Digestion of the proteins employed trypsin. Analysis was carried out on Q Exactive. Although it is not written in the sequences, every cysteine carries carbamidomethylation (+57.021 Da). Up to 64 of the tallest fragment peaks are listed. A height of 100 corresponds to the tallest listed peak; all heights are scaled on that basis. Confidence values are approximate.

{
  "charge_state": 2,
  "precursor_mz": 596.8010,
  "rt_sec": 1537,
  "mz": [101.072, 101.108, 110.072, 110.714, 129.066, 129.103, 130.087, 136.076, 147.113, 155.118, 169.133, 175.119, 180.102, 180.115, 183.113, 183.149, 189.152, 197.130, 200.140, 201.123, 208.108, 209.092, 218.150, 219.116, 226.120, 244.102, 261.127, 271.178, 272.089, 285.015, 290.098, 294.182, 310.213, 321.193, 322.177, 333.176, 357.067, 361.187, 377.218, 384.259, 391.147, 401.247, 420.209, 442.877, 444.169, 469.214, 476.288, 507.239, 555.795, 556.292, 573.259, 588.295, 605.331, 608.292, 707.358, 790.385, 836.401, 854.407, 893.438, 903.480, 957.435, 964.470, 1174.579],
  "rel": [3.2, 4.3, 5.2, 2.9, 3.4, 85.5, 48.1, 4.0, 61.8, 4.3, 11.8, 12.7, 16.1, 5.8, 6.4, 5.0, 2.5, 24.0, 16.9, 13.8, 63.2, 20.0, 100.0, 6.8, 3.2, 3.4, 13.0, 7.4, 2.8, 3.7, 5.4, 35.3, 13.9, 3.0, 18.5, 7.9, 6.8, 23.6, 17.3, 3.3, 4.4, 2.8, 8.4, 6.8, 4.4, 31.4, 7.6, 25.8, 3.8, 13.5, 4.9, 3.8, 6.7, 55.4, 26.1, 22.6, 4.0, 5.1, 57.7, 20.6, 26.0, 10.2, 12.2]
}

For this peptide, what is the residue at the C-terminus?
That is lysine (K).

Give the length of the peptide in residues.
It contains 11 residues.

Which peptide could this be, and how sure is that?
QPLM(ox)VTSSDAK, 99%

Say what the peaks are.
a1+ = 101.07, imm K = 101.11, y1-H2O+ = 129.10, y1-NH3+ = 130.09, y1+ = 147.11, y2-H2O+ = 200.14, y2-NH3+ = 201.12, b2-H2O+ = 208.11, b2-NH3+ = 209.09, y2+ = 218.15, b2+ = 226.12, internal-LM(ox) = 261.13, internal-SSD-H2O = 272.09, internal-SSD = 290.10, b3-H2O+ = 321.19, b3-NH3+ = 322.18, y3+ = 333.18, internal-TSSD = 391.15, y4+ = 420.21, b4-NH3+ = 469.21, y5+ = 507.24, parent-NH3++ = 588.30, y6+ = 608.29, y7+ = 707.36, y8+ = 854.41, y9-CH4SO+ = 903.48, b9-H2O+ = 957.44

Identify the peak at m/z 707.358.
You are looking at y7+ at m/z 707.358, which corresponds to the last 7 residues (VTSSDAK), charge 1+.

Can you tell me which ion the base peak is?
It is y2+ at m/z 218.150: the last 2 residues (AK), charge 1+.

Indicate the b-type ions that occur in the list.
b2.

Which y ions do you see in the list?
y1, y2, y3, y4, y5, y6, y7 and y8.